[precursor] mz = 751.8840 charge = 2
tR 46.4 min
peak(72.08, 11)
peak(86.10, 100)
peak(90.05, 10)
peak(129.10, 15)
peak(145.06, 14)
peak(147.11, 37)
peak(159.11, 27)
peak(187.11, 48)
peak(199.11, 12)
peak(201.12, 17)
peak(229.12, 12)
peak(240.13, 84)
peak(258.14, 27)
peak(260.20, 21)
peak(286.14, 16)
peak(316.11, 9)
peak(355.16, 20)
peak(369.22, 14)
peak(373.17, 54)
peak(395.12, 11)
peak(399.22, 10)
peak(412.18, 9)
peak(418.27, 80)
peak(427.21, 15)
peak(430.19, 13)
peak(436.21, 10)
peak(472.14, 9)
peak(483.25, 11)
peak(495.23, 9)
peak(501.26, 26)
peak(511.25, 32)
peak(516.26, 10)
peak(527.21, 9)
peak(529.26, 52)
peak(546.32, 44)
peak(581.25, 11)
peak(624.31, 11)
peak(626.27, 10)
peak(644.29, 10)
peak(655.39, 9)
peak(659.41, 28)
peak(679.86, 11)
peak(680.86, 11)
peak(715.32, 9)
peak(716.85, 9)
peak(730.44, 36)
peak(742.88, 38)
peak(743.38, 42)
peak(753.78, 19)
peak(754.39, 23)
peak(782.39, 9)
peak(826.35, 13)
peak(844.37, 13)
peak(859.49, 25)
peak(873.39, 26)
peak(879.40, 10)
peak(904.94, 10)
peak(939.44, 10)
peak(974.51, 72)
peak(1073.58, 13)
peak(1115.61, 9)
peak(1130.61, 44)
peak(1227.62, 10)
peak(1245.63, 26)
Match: GSLDGVDEALQSALK
Estimated confidence: firm
Modified residues: none
Formula: C63H107N17O25
Calculated mass: 1501.7624 Da
Matched intensity: 74%
Cleavages seen: 12 of 14
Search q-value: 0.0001
Protein's organism: Methylotuvimicrobium alcaliphilum
Measured neutral mass: 1501.753 Da
Ions assigned:
147.11  y1
260.20  y2
418.27  y4
546.32  y5
659.41  y6
730.44  y7
859.49  y8
974.51  y9
1073.58  y10
1130.61  y11
1245.63  y12
679.86  y13 2+
145.06  b2
258.14  b3
373.17  b4
430.19  b5
529.26  b6
644.29  b7
844.37  b9
129.10  y1-H2O
1227.62  y12-H2O
240.13  b3-H2O
355.16  b4-H2O
412.18  b5-H2O
511.25  b6-H2O
626.27  b7-H2O
826.35  b9-H2O
939.44  b10-H2O
501.26  a6
742.88  precursor-H2O 2+
743.38  precursor-NH3 2+
201.12  SL internal
229.12  LD internal
286.14  LDG internal
72.08  imm. V
86.10  imm. L/I

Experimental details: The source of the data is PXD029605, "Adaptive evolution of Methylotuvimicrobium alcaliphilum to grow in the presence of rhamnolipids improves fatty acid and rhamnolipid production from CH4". The sample material stems from Methylotuvimicrobium alcaliphilum 20Z. The study asks how a Methylotuvimicrobium alcaliphilum strain adapted by laboratory evolution to tolerate rhamnolipids differs from its parent when grown on methane without rhamnolipids. The wild-type and adapted (DASS) strains were grown in triplicate in Pi medium under methane–air, and cells were harvested at 24 and 48 h for whole-proteome analysis. Proteomic results were combined with metabolite and fatty acid measurements. Sample details: material: cells; medium: Pi medium with methane. Digestion was done with trypsin. The instrument in this experiment was 6550 iFunnel Q-TOF LC/MS.